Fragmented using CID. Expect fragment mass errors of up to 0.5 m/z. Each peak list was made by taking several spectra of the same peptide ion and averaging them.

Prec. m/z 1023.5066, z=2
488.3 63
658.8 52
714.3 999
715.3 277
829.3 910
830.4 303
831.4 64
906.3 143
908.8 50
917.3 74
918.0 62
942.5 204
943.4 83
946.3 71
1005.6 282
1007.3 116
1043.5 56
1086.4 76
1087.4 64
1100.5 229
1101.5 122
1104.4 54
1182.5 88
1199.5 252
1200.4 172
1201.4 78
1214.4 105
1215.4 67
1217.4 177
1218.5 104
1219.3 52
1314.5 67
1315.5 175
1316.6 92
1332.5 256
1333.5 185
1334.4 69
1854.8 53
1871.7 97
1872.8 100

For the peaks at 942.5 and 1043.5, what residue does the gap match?
The difference is 101.0, which corresponds to threonine (T), residue mass 101.0.

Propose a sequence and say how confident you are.
1) LVIEM(ox)ETNGTIDPEEAIR 99%

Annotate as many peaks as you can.
488.3: y4
658.8: y12^2
714.3: y6
715.3: y6+i
829.3: y7
830.4: y7+i
917.3: y16^2
942.5: y8
943.4: y8+i
946.3: b8
1043.5: y9
1086.4: b10-H2O
1100.5: y10
1101.5: y10+i
1104.4: b10
1199.5: b11-H2O
1200.4: b11-H2O+i
1214.4: y11
1215.4: y11+i
1217.4: b11
1218.5: b11+i
1314.5: b12-H2O
1315.5: y12
1316.6: y12+i
1332.5: b12
1333.5: b12+i
1854.8: b17-NH3
1871.7: b17
1872.8: b17+i